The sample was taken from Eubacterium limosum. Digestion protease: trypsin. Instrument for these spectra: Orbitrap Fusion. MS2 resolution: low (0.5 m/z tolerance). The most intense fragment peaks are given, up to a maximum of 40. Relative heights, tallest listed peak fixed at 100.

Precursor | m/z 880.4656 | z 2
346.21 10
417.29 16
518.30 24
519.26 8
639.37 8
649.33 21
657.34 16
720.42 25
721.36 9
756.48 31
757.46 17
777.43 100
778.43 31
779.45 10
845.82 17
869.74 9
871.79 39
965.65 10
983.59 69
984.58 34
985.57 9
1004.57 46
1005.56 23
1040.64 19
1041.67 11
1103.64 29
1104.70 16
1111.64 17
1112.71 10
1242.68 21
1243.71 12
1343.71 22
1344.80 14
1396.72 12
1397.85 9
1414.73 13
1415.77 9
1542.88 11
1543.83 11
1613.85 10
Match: DLLDSLVQVGAMTAQAK - 99%
PTMs: none | Molecular formula: C75H130N20O26S | Mass error: -1.1 ppm | Intensity explained: 95% | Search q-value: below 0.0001 | Residues the ladder does not order: D1-L6, Q8-V9
Peak labels:
346.21 10 y3
417.29 16 y4
518.30 24 y5
519.26 8 y5 isotope
639.37 8 b6-H2O
649.33 21 y6
657.34 16 b6
720.42 25 y7
721.36 9 y7 isotope
756.48 31 b7
757.46 17 b7 isotope
777.43 100 y8
778.43 31 y8 isotope
779.45 10 unassigned
845.82 17 unassigned
869.74 9 unassigned
871.79 39 parent-H2O++
965.65 10 b9-H2O
983.59 69 b9
984.58 34 b9 isotope
985.57 9 unassigned
1004.57 46 y10
1005.56 23 y10 isotope
1040.64 19 b10
1041.67 11 b10 isotope
1103.64 29 y11
1104.70 16 y11 isotope
1111.64 17 b11
1112.71 10 b11 isotope
1242.68 21 b12
1243.71 12 b12 isotope
1343.71 22 b13
1344.80 14 b13 isotope
1396.72 12 b14-H2O
1397.85 9 b14-H2O isotope
1414.73 13 b14
1415.77 9 b14 isotope
1542.88 11 b15
1543.83 11 b15 isotope
1613.85 10 b16